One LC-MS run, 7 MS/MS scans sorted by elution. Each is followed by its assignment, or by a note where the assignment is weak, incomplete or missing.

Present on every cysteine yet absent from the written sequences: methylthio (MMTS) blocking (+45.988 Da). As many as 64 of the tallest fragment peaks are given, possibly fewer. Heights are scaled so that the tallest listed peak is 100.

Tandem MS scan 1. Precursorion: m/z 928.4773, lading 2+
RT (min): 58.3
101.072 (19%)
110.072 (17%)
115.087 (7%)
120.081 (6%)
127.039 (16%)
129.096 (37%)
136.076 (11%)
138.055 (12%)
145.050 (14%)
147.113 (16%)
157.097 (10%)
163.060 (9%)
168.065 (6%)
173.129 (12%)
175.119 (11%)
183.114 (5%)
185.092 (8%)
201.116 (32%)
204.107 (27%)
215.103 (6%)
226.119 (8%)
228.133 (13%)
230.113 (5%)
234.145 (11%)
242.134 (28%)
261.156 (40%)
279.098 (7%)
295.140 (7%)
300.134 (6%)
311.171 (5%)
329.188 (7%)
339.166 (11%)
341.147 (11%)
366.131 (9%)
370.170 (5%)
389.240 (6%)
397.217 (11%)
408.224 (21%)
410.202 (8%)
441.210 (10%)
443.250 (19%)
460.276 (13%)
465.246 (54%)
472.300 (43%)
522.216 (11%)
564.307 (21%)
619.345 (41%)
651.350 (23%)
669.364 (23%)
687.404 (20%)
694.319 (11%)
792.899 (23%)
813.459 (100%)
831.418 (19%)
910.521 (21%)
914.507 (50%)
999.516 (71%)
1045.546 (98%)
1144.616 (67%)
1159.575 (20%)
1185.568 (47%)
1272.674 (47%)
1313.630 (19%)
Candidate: SLLEVQGEPAPDHGHIR isolated at M+1 [0.90]
Formula: C80H127N25O26; Backbone bonds with an ion: 7 of 16
Peaks accounted for: Imm-Q (101.072); Imm-H (110.072); a2 (173.129); y1 (175.119); b2-H2O (183.114); b4 (443.250); y5 (619.345); y7 (831.418); y9 (999.516); y11 (1185.568); y12 (1313.630)

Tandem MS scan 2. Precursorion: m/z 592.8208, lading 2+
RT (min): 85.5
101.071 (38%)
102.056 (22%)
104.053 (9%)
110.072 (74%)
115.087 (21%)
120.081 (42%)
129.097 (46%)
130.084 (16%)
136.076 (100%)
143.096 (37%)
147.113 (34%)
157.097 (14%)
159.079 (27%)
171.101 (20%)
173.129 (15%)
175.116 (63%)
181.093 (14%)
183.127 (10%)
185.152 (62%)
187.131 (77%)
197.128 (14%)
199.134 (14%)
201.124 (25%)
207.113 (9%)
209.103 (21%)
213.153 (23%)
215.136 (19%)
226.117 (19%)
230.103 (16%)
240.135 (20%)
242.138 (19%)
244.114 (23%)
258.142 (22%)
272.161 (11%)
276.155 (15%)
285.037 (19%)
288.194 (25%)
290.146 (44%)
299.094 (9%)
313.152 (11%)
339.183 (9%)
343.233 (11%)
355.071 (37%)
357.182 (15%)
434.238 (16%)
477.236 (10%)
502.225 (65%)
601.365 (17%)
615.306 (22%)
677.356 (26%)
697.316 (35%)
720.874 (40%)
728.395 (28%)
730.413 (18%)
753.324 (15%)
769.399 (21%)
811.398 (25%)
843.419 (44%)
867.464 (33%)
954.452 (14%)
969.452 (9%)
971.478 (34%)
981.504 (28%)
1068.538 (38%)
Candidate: VLQDLIPDDR isolated at M+1 [0.99]
Formula: C51H86N14O18; Backbone bonds with an ion: 7 of 9
Peaks accounted for: Imm-Q (101.071); y1 (175.116); y2 (290.146); y8-H2O++ (477.236); y4 (502.225); y5 (615.306); y6 (728.395); y7 (843.419); y8-NH3 (954.452); y8 (971.478)

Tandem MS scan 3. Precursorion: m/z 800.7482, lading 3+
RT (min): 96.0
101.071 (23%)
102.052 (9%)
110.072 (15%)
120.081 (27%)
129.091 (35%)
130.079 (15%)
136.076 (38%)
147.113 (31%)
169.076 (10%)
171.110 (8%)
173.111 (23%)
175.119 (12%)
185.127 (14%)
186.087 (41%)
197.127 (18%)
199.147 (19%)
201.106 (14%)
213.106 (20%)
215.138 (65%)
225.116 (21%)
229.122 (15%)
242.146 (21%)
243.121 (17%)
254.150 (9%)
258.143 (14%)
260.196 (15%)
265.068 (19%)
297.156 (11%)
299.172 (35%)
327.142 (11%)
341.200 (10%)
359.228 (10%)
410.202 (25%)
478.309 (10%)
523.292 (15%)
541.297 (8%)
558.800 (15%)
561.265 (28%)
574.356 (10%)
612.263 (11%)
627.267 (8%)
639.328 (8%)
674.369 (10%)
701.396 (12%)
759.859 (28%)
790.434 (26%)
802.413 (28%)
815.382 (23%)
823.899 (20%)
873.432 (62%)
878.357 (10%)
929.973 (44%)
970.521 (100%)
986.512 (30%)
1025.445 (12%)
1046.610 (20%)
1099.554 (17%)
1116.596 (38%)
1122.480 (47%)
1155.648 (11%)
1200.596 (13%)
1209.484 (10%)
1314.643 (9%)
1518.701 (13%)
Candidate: EIGQLIVQSAEDPDKSDSQVIK isolated at M+1 [0.90]
Formula: C102H171N27O39; Backbone bonds with an ion: 9 of 21
Peaks accounted for: Imm-Q (101.071); y1 (147.113); a2 (215.138); y2 (260.196); int IGQ (299.172); b4-H2O (410.202); b5-H2O (523.292); b5 (541.297); y10++ (558.800); y5 (574.356); y14++ (759.859); y15-NH3++ (815.382); y15++ (823.899); y16++ (873.432); y17++ (929.973); y18++ (986.512); y10-NH3 (1099.554); y10 (1116.596)

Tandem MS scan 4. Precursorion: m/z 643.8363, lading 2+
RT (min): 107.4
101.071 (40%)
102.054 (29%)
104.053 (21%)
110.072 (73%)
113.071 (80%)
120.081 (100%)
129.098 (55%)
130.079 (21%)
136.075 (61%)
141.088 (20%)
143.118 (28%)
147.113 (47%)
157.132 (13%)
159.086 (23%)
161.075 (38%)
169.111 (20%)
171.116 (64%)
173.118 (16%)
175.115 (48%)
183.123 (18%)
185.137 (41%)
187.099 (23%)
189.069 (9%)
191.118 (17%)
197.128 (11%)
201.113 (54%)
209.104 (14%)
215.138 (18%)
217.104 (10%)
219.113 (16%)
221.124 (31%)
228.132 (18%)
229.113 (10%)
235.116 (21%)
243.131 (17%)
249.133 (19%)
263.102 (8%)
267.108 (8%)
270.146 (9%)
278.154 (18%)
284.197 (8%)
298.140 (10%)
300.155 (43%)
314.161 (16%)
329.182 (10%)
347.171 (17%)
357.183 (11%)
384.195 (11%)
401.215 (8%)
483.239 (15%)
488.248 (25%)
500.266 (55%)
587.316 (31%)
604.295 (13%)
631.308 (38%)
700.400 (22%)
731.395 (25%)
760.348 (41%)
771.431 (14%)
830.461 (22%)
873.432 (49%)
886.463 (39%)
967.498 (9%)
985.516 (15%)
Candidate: VAEILEMPPMR isolated at M+1 [0.99]
Formula: C56H96N14O16S2; Backbone bonds with an ion: 5 of 10
Peaks accounted for: Imm-E (102.054); Imm-M (104.053); a2 (143.118); b3 (300.155); y4-NH3 (483.239); y4 (500.266); y5 (631.308); y6 (760.348); y7 (873.432)

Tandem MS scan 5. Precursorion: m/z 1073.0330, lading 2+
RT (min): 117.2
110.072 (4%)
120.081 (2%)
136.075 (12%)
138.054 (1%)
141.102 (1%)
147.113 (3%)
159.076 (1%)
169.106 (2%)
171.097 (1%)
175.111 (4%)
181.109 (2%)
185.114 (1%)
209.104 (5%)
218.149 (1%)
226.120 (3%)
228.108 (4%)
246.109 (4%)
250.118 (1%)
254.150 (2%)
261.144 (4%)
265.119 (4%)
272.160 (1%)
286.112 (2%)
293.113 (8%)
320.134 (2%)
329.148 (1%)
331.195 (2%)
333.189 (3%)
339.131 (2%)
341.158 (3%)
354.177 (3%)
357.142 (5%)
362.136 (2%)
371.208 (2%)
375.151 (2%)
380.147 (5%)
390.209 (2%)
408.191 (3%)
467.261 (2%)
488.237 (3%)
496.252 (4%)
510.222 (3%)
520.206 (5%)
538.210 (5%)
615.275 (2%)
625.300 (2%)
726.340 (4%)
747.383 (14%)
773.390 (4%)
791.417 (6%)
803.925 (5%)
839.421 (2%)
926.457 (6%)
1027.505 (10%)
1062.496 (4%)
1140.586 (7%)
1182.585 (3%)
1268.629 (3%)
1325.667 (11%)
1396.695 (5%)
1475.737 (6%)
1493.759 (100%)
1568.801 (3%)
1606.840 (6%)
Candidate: YESSALPAGQLTSLTEYASR isolated at M+1 [0.99]
Formula: C93H146N24O34; Backbone bonds with an ion: 14 of 19
Peaks accounted for: Imm-Y (136.075); int SA (159.076); int PAG (226.120); int SSA (246.109); int SAL-H2O (254.150); a2 (265.119); int SAL (272.160); b2 (293.113); y3 (333.189); int PAGQ (354.177); b3-H2O (362.136); int ESSA (375.151); b3 (380.147); int PAGQL (467.261); y4 (496.252); a5 (510.222); b5-H2O (520.206); b5 (538.210); y5 (625.300); y6 (726.340); y14++ (747.383); y15++ (803.925); y7 (839.421); y8 (926.457); y9 (1027.505); y10 (1140.586); y12 (1325.667); y13 (1396.695); y14-H2O (1475.737); y14 (1493.759); y15 (1606.840)

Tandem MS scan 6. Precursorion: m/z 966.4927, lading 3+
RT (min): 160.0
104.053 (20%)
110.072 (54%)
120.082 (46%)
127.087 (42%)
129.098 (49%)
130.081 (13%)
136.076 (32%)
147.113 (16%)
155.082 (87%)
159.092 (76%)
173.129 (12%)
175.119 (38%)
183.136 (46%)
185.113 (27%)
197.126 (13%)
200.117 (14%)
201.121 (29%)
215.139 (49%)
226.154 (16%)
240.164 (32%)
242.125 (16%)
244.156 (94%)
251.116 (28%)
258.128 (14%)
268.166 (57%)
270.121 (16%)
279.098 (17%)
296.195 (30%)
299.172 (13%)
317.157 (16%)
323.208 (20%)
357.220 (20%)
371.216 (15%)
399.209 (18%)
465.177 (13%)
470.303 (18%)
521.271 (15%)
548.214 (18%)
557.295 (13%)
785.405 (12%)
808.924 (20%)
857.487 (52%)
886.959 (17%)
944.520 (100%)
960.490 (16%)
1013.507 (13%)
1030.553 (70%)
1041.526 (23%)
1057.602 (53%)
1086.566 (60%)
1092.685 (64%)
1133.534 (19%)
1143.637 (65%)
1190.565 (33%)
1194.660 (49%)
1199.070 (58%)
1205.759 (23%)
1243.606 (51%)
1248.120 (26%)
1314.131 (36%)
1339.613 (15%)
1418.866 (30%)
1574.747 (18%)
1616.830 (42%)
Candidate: GPIMVNSNYFAMDFLHLSPTTIQAAR isolated at M+3 [0.90]
Formula: C130H200N34O37S2; Backbone bonds with an ion: 9 of 25
Peaks accounted for: Imm-M (104.053); Imm-H (110.072); Imm-F (120.082); a2 (127.087); Imm-Y (136.076); b2 (155.082); y1 (175.119); b3 (268.166); b4 (399.209); int FAMD (465.177); y8 (857.487); y9 (944.520); y18++ (1041.526); y10 (1057.602); y21-NH3++ (1190.565); y11 (1194.660); y23++ (1314.131)

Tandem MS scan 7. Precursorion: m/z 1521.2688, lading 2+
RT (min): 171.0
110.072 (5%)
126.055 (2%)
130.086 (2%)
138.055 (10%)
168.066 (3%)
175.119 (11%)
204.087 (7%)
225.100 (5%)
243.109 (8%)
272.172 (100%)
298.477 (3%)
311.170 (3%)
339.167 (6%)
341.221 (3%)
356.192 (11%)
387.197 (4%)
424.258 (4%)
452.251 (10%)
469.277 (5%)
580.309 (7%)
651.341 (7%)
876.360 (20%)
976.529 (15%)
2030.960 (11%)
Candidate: QNLLQ[Deamidated]AAGLVGQTSGELLQQIGESDTDPR isolated at M+2 [0.40]; else QNLLQAAGLVGQTSGELLQQIGESDTDPR isolated at M+3 [0.35]
Either deamidation, or the instrument picked a heavier isotope.
Peaks accounted for under the best match: y1 (175.119); b2-H2O (225.100); b2 (243.109); y2 (272.172); b3-NH3 (339.167); b3 (356.192); y3 (387.197); b4-NH3 (452.251); b4 (469.277); b5-H2O (580.309); b6-H2O (651.341); y8 (876.360); y19 (2030.960)

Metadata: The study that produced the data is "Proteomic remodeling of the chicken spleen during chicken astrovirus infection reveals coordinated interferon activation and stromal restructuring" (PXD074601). The specimen is from Gallus gallus. The sample: strain: specific-pathogen-free White Leghorn; material: spleen; time: 4 days post-infection. Digestion enzyme: trypsin. Instrument of acquisition: Q Exactive.